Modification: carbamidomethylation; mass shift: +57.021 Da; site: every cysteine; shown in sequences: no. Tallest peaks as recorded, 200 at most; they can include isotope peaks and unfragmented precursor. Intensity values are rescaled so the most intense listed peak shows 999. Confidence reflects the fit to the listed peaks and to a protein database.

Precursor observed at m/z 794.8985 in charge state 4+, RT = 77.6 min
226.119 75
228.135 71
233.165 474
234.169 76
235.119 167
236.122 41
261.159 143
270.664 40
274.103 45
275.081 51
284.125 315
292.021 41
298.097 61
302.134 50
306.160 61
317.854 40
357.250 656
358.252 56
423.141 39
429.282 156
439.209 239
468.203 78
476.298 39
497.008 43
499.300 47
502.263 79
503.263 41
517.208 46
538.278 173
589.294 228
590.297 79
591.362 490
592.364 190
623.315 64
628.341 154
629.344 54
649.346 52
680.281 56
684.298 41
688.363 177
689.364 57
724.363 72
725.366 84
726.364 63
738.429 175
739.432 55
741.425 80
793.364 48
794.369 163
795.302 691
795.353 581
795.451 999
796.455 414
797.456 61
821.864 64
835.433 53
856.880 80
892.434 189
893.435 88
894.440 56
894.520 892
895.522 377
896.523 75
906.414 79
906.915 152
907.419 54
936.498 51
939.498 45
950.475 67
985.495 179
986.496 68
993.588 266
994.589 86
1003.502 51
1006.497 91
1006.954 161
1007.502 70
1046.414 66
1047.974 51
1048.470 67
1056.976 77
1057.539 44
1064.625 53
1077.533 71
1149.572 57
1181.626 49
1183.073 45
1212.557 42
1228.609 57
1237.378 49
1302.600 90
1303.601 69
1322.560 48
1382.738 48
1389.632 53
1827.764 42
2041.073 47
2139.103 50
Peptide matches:
1. RLGTAEIEDAMDSHDAVAETAVVGFPHPIK [90%]
Chemical formula: C138H218N38O46S
Precursor error: +1.3 ppm
Matched intensity: 43%
Cleavages seen: 14 of 29
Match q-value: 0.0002
Peaks accounted for: 235.119 PH internal, 236.122 PH internal iso1, 284.125 TAE-H2O internal, 302.134 TAE internal, 306.160 b6-NH3++, 357.250 y3, 358.252 y3 iso1, 439.209 GFPH internal, 476.298 y4-H2O, 499.300 b5, 591.362 y5, 592.364 y5 iso1, 628.341 b6, 629.344 b6 iso1, 738.429 y6, 739.432 y6 iso1, 741.425 b7, 856.880 b16++, 894.520 y8, 895.522 y8 iso1, 896.523 y8 iso2, 906.414 b17++, 906.915 b17++ iso1, 907.419 b17++ iso2, 985.495 b9, 986.496 b9 iso1, 993.588 y9, 994.589 y9 iso1, 1047.974 b20-H2O++, 1048.470 b20-H2O++ iso1, 1056.976 b20++, 1064.625 y10, 1302.600 b12, 1303.601 b12 iso1, 1389.632 b13

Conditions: The sample was digested using trypsin. Acquired on Q Exactive.